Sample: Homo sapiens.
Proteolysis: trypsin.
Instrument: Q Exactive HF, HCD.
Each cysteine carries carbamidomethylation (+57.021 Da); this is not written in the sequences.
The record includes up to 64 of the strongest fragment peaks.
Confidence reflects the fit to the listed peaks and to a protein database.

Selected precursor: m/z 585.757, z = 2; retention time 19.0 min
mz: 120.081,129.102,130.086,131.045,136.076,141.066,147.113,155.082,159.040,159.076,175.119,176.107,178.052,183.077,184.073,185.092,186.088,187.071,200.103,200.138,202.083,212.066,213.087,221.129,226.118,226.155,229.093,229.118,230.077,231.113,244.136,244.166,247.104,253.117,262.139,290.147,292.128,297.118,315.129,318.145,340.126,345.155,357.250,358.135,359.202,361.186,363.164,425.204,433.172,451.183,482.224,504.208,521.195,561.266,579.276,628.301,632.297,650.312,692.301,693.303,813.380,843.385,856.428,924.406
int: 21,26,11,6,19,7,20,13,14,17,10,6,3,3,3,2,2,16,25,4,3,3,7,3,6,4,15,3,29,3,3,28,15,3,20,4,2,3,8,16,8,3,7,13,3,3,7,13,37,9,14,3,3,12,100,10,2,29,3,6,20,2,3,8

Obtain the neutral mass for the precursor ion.
In daltons, 1169.499, from (m/z − 1.00728) × 2.

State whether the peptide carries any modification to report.
Yes. To report: carbamylation on the N-terminus.

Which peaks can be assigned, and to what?
147.113 = y1 +K, 262.139 = y2 +D, 425.204 = y3 +Y, 482.224 = y4 +G, 579.276 = y5 +P, 650.312 = y6 +A, 813.380 = y7 +Y, 159.040 = b1 +[Carbamyl]-D, 230.077 = b2 +A, 358.135 = b3 +Q, 521.195 = b4 +Y, 129.102 = y1-H2O, 130.086 = y1-NH3, 561.266 = y5-H2O, 632.297 = y6-H2O, 924.406 = y8-NH3, 212.066 = b2-H2O, 340.126 = b3-H2O, 131.045 = a1, 202.083 = a2, 155.082 = int PG, 200.103 = int AQ, 226.118 = int APG, 292.128 = int QY, 318.145 = int PGY, 363.164 = int AQY, 433.172 = int PGYD, 136.076 = immonium Y

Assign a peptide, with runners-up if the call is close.
[Carbamyl]-DAQYAPGYDK (highly likely)

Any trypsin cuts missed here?
None present.

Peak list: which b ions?
b1, b2, b3 and b4.